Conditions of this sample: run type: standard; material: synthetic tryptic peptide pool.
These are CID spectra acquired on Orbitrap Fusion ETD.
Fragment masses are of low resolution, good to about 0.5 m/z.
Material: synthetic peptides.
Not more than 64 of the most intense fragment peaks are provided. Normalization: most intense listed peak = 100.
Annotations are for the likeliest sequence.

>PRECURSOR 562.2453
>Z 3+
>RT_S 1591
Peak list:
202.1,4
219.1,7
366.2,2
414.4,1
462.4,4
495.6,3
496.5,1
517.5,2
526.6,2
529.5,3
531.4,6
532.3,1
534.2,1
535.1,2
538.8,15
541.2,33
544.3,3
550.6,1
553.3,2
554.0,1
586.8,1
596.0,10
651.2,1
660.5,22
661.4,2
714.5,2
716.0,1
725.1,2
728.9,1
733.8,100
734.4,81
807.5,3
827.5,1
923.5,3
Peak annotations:
- 827.5: y6
- 495.6: y7(2+)
- 531.4: y8(2+)
- 596.0: y9(2+)
- 660.5: y10(2+)
- 733.8: y11(2+)
- 807.5: y12(2+)
- 538.8: y12(3+)
- 219.1: b2
- 366.2: b3
Matches:
1) AM[Oxidation]FEEAYSNYC[Carbamidomethyl]KR (very strong, 99%)
Elemental formula: C72H105N19O24S2; Precursor mass error: +7.1 ppm; Explained intensity: 52%; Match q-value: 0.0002; Neutral mass: 1683.714 Da